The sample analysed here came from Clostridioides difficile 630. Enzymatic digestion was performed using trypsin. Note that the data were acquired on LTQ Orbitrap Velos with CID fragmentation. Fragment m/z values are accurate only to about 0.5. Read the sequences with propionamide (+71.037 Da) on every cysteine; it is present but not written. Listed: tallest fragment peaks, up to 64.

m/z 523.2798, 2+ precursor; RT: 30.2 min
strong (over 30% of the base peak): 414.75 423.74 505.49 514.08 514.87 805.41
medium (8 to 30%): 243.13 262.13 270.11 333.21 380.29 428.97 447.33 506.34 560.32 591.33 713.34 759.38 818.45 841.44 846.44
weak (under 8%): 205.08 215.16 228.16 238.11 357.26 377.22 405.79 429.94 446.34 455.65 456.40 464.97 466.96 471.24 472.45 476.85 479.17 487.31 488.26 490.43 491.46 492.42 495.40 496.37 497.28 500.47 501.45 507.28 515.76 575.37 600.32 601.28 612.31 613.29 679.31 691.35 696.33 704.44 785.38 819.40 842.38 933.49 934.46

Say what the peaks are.
| m/z | ion |
|---|---|
| 205.08 | y_2 |
| 228.16 | b_2 |
| 333.21 | y_3 |
| 446.34 | y_4 |
| 471.24 | b_4 |
| 514.08 | prec-H2O²⁺ |
| 575.37 | y_5 |
| 600.32 | b_5 |
| 696.33 | b_6-NH3 |
| 704.44 | y_6 |
| 713.34 | b_6 |
| 818.45 | y_7 |
| 819.40 | y_7 13C |
| 841.44 | b_7 |
| 842.38 | b_7 13C |

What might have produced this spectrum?
LNNEEIKSV (high, 99%)

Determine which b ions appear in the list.
b2, b4, b5, b6 and b7.

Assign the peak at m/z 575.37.
For m/z 575.37, the assignment is y_5: the last 5 residues (EIKSV), charge 1+.

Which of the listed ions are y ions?
y2, y3, y4, y5, y6 and y7.